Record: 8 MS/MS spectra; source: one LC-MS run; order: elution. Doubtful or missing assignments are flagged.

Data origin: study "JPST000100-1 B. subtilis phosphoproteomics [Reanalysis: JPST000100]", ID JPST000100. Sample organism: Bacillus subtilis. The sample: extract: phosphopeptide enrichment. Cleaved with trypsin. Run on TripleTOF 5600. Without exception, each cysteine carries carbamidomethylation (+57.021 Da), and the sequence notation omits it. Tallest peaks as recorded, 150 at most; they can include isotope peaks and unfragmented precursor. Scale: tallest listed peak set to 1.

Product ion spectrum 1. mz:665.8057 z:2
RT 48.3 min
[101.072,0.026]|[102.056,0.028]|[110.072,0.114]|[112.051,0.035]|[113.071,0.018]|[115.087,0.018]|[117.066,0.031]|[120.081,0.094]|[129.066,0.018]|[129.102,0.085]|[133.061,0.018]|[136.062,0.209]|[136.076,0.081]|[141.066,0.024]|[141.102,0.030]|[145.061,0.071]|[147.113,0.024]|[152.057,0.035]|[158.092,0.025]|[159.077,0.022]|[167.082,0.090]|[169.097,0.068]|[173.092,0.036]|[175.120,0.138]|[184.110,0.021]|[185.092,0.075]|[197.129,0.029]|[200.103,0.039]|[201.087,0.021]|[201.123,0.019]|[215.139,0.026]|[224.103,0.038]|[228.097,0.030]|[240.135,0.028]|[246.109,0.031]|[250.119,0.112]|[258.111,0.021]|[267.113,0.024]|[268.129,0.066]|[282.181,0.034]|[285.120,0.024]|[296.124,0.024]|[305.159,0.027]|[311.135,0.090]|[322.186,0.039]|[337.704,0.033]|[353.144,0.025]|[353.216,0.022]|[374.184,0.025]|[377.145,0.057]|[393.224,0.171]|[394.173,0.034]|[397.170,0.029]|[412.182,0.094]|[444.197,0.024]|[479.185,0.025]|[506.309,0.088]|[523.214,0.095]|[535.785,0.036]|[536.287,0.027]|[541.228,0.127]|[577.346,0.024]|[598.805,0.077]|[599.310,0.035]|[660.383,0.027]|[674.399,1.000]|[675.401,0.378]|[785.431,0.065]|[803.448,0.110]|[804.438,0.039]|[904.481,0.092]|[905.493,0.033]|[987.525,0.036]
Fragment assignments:
| m/z | ion |
|---|---|
| 175.120 | y1+ |
| 322.186 | y2+ |
| 393.224 | y3+ |
| 506.309 | y4+ |
| 577.346 | y5+ |
| 674.399 | y6+ |
| 337.704 | y6++ |
| 803.448 | y7+ |
| 904.481 | y8+ |
| 145.061 | b2+ |
| 246.109 | b3+ |
| 158.092 | y1-NH3+ |
| 305.159 | y2-NH3+ |
| 785.431 | y7-H2O+ |
| 987.525 | y9-H3PO4+ |
| 228.097 | b3-H2O+ |
| 117.066 | a2+ |
| 141.066 | int(GT-H2O) |
| 141.102 | int(PA-CO) |
| 159.077 | int(GT) |
| 169.097 | int(PA) |
| 282.181 | int(PAI) |
| 353.216 | int(PAIA) |
| 102.056 | immonium E |
| 120.081 | immonium F |
| 675.401 | y6+ isotope |
Suggested sequence: SGTT(ph)TEPAIAFR, fairly high, 90%; SGT(ph)TTEPAIAFR, very low, 5%
Mods: phosphorylation on T4
Precursor error: +0.2 ppm
Bonds covered: 10 of 11
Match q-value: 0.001
Protein match: Glucose-6-phosphate isomerase (pgi, P80860)
Protein positions: 145-156
Order taken from the database: S1-G2

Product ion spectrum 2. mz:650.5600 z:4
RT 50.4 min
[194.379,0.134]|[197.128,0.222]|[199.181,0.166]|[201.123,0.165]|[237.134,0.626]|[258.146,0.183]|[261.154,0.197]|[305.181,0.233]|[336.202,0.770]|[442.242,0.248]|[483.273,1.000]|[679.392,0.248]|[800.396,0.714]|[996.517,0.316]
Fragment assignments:
| m/z | ion |
|---|---|
| 305.181 | y3+ |
| 442.242 | y4+ |
| 800.396 | y8+ |
| 996.517 | y10+ |
| 237.134 | b2+ |
| 336.202 | b3+ |
| 483.273 | b4+ |
| 679.392 | b6+ |
| 197.128 | int(PV) |
| 201.123 | int(SL) |
| 258.146 | int(GSL) |
Suggested sequence: VHVFPVQEDGSLQS(ph)PVSEAAHTGK, medium, 75%; VHVFPVQEDGS(ph)LQSPVSEAAHTGK, very low, 15%
Protein match: 6-phosphogluconolactonase (pgl, O34499)
Protein positions: 114-137

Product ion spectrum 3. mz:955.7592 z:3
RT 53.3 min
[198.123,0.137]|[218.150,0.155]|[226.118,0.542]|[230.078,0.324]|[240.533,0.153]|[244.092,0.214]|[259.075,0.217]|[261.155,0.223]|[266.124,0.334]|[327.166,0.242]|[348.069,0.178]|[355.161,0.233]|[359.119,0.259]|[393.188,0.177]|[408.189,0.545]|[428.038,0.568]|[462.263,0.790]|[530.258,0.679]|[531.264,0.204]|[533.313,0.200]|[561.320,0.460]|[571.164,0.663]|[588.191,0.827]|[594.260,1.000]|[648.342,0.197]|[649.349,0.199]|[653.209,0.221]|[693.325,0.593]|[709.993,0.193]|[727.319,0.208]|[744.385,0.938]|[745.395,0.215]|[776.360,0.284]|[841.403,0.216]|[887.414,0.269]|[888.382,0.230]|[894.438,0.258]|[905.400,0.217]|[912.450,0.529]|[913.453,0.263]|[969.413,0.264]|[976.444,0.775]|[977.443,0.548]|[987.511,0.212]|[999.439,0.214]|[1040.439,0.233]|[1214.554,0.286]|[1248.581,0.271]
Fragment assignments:
| m/z | ion |
|---|---|
| 261.155 | y2+ |
| 408.189 | y3+ |
| 594.260 | y5+ |
| 693.325 | y6+ |
| 969.413 | y8+ |
| 1040.439 | y9+ |
| 230.078 | b2+ |
| 588.191 | b5+ |
| 530.258 | y5-CH4SO+ |
| 776.360 | y7-CH4SO+ |
| 905.400 | y8-CH4SO+ |
| 976.444 | y9-CH4SO+ |
| 571.164 | b5-NH3+ |
| 359.119 | int(DNE) |
| 531.264 | y5-CH4SO+ isotope |
| 977.443 | y9-CH4SO+ isotope |
Suggested sequence: DNDNEVPVHQVSYTNLAEM(ox)VGEM(ox)NK, fairly high, 90%
Mods: oxidation on M19 and oxidation on M23
Precursor error: -1.2 ppm
Bonds covered: 8 of 24
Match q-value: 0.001
Protein match: Uncharacterized protein YvyC (yvyC, P39737)
Protein positions: 25-49
Order taken from the database: D1-N2, D3-E5, V6-L16, E18-M19, G21-E22, N24-K25

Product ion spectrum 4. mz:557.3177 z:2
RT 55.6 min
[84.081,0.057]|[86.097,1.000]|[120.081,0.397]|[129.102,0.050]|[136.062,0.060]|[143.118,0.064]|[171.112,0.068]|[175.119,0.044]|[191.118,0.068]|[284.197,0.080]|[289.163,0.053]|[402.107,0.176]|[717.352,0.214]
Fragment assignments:
| m/z | ion |
|---|---|
| 175.119 | y1+ |
| 289.163 | y2+ |
| 717.352 | y6+ |
| 171.112 | b2+ |
| 284.197 | b3+ |
| 143.118 | a2+ |
| 86.097 | immonium L/I |
Suggested sequence: IGLLGLEENR, high, 99%
Mods: none
Precursor error: +1.7 ppm
Bonds covered: 5 of 9
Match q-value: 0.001
Protein match: Surfactin synthase subunit 1 (srfAA, P27206)
Protein positions: 1169-1178
Order taken from the database: I1-G2, G5-E8

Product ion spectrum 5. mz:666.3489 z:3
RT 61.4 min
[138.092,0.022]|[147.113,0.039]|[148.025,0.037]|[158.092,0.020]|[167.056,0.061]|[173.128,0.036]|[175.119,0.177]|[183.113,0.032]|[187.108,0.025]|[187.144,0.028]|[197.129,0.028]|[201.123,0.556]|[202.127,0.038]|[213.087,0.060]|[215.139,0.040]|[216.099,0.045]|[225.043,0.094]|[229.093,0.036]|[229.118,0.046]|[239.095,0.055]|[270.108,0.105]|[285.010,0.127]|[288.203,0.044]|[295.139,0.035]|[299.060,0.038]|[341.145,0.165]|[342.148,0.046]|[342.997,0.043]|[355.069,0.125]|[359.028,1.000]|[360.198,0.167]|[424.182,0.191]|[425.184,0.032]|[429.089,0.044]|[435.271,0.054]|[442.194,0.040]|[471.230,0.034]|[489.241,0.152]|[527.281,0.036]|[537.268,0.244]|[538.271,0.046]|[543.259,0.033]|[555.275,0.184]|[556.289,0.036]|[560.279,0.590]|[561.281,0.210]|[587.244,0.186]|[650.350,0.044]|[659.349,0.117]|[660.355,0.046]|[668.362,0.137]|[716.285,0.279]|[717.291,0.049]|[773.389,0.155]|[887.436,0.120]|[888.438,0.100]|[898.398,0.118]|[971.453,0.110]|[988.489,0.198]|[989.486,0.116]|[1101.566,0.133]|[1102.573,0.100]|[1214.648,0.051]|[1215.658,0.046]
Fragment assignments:
| m/z | ion |
|---|---|
| 175.119 | y1+ |
| 360.198 | y3+ |
| 489.241 | y4+ |
| 560.279 | y5+ |
| 659.349 | y6+ |
| 773.389 | y7+ |
| 887.436 | y8+ |
| 988.489 | y9+ |
| 1101.566 | y10+ |
| 1214.648 | y11+ |
| 229.118 | b2+ |
| 158.092 | y1-NH3+ |
| 471.230 | y4-H2O+ |
| 543.259 | y5-NH3+ |
| 971.453 | y9-NH3+ |
| 201.123 | a2+ |
| 187.144 | int(TI-CO) |
| 197.129 | int(TI-H2O) |
| 213.087 | int(PD) |
| 215.139 | int(TI) |
| 216.099 | int(TN) |
| 229.093 | int(NN) |
| 270.108 | int(PDG) |
| 341.145 | int(PDGA) |
| 442.194 | int(PDGAT) |
| 555.275 | int(PDGATI) |
| 202.127 | a2+ isotope |
| 342.148 | int(PDGA) isotope |
| 561.281 | y5+ isotope |
| 660.355 | y6+ isotope |
| 888.438 | y8+ isotope |
| 989.486 | y9+ isotope |
| 1102.573 | y10+ isotope |
| 1215.658 | y11+ isotope |
Suggested sequence: DLPDGATIILTNNVAEQGR, high, 99%
Mods: none
Precursor error: +1.2 ppm
Bonds covered: 11 of 18
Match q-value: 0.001
Protein match: Methionine-binding lipoprotein MetQ (metQ, O32167)
Protein positions: 126-144
Order taken from the database: D1-L2, P3-I8, Q17-G18

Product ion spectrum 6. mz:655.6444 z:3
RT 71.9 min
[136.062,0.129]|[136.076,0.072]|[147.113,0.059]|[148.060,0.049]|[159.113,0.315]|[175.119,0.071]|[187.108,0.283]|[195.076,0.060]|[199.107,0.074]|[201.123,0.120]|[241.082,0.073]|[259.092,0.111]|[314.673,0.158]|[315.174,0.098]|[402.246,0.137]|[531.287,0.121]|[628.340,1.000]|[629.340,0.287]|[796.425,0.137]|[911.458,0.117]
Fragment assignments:
| m/z | ion |
|---|---|
| 175.119 | y1+ |
| 402.246 | y3+ |
| 531.287 | y4+ |
| 628.340 | y5+ |
| 314.673 | y5++ |
| 187.108 | b2+ |
| 796.425 | y7-H3PO4+ |
| 911.458 | y8-H3PO4+ |
| 159.113 | a2+ |
| 241.082 | int(EE-H2O) |
| 259.092 | int(EE) |
| 315.174 | y5++ isotope |
| 629.340 | y5+ isotope |
Suggested sequence: SVEELVADLDS(ph)VPENIR, fairly high, 90%
Mods: phosphorylation on S11
Precursor error: -1.3 ppm
Bonds covered: 5 of 16
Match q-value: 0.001
Protein match: Superoxide dismutase [Mn] (sodA, P54375)
Protein positions: 53-69
Order taken from the database: S1-V2, E3-V12, N15-I16

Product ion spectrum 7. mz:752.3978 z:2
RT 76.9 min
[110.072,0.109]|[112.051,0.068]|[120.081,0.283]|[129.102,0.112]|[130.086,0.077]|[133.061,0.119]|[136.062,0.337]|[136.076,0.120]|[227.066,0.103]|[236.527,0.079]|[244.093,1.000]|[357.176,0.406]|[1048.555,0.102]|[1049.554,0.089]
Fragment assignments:
| m/z | ion |
|---|---|
| 1048.555 | y9+ |
| 244.093 | b2+ |
| 357.176 | b3+ |
| 129.102 | y1-H2O+ |
| 130.086 | y1-NH3+ |
| 227.066 | b2-NH3+ |
| 120.081 | immonium F |
| 1049.554 | y9+ isotope |
Suggested sequence: DQLVPFMEGLLNK, fairly high, 90%
Mods: none
Precursor error: +0.5 ppm
Bonds covered: 3 of 12
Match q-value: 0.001
Order taken from the database: D1-Q2, P5-K13

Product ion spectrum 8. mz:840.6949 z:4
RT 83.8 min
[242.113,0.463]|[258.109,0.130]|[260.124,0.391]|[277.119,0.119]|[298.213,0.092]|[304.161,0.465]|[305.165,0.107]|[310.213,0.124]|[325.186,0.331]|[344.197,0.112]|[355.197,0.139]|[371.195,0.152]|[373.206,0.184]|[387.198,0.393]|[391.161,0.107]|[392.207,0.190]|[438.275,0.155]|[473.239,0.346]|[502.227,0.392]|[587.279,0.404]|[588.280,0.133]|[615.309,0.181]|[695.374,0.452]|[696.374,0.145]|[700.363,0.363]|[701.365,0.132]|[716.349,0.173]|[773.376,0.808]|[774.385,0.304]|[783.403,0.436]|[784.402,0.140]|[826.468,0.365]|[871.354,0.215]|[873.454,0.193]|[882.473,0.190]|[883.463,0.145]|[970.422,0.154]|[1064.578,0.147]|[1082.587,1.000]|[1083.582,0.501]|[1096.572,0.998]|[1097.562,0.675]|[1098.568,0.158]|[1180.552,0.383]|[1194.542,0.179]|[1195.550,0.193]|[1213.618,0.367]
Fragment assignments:
| m/z | ion |
|---|---|
| 304.161 | y2+ |
| 871.354 | y7+ |
| 970.422 | y8+ |
| 1180.552 | y10+ |
| 298.213 | b3+ |
| 826.468 | b8+ |
| 387.198 | y3-H3PO4+ |
| 502.227 | y4-H3PO4+ |
| 615.309 | y5-H3PO4+ |
| 716.349 | y6-H3PO4+ |
| 773.376 | y7-H3PO4+ |
| 1082.587 | y10-H3PO4+ |
| 1213.618 | y11-H3PO4+ |
| 258.109 | int(QE) |
| 277.119 | int(FE) |
| 310.213 | int(IPV) |
| 344.197 | int(PVF) |
| 371.195 | int(LQE) |
| 391.161 | int(FEN) |
| 473.239 | int(PVFE) |
| 587.279 | int(PVFEN) |
| 700.363 | int(PVFENI) |
| 305.165 | y2+ isotope |
| 588.280 | int(PVFEN) isotope |
| 701.365 | int(PVFENI) isotope |
| 774.385 | y7-H3PO4+ isotope |
| 1083.582 | y10-H3PO4+ isotope |
Suggested sequence: IALQELSAPLIPVFENITVMPLVGTIDT(ph)ER, fairly high, 90%
Mods: phosphorylation on T28
Precursor error: +0.2 ppm
Bonds covered: 6 of 29
Protein match: RsbT co-antagonist protein RsbRA (rsbRA, P42409)
Protein positions: 144-173
Order taken from the database: I1-L3, Q4-A8, P9-M20, P21-L22, G24-T28, E29-R30